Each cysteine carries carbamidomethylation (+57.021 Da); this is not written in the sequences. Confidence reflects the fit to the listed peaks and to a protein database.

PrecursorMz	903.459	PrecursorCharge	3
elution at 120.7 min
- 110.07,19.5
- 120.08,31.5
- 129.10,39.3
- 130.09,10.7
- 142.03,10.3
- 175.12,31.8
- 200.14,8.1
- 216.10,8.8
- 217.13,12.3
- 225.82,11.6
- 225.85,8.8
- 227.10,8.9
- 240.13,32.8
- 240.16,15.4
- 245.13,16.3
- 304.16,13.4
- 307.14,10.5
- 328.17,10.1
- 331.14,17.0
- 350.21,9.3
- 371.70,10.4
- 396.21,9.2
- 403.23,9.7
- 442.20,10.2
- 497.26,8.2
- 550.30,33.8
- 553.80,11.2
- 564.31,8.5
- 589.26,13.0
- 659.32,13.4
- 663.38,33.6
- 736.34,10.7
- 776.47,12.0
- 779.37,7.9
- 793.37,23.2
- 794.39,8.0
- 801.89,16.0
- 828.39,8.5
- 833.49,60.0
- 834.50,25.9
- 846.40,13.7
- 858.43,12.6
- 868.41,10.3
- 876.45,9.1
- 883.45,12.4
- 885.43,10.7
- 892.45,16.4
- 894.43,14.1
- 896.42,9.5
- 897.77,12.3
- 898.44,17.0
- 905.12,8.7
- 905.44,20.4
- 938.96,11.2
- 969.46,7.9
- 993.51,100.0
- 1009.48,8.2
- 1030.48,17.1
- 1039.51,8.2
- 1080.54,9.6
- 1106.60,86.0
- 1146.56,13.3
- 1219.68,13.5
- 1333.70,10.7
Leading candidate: EKPETNFPSPFTNILCGIIFVER
Estimated probability: 0.99
Mods: only the fixed ones | Formula: C124H190N30O36S | Intensity explained: 62% | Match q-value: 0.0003 | Protein match: Endoribonuclease Dicer (DICER1, Q9UPY3) | Protein positions: 428-450 | Protein's organism: Homo sapiens | Precursor neutral mass: 2707.355 Da | Order taken from the database: E1-F7, P10-N13
Labelled peaks:
| m/z | ion |
|---|---|
| 175.12 | y1 |
| 304.16 | y2 |
| 403.23 | y3 |
| 550.30 | y4 |
| 663.38 | y5 |
| 776.47 | y6 |
| 833.49 | y7 |
| 993.51 | y8 |
| 497.26 | y8^2 |
| 1106.60 | y9 |
| 553.80 | y9^2 |
| 1219.68 | y10 |
| 883.45 | y15^2 |
| 846.40 | b7 |
| 1030.48 | b9 |
| 801.89 | b14^2 |
| 858.43 | b15^2 |
| 240.13 | b2-H2O |
| 828.39 | b7-H2O |
| 736.34 | b13-H2O^2 |
| 793.37 | b14-NH3^2 |
| 897.77 | parent-NH3^3 |
| 216.10 | internal TN |
| 217.13 | internal FP-CO |
| 227.10 | internal PE |
| 245.13 | internal FP |
| 331.14 | internal LCG |
| 442.20 | internal PETN |
| 589.26 | internal PETNF |
| 120.08 | Imm-F |

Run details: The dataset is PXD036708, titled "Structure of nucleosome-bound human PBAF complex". The sample material stems from Homo sapiens. Structural study of the recombinant 13-subunit human PBAF chromatin remodeling complex bound to an in vitro acetylated nucleosome in the ADP-BeF3 state. Cross-linking mass spectrometry of the PBAF-nucleosome complex supported cryo-EM model building; the three runs are repeat injections of one cross-linked sample. Recorded for this sample: strain: Expi293F; material: purified recombinant PBAF complex bound to acetylated nucleosome; treatment: DSS cross-linking with ADP-BeF3. Proteins were subjected to digestion with trypsin. For these measurements the instrument was Q Exactive and fragmentation was done by HCD.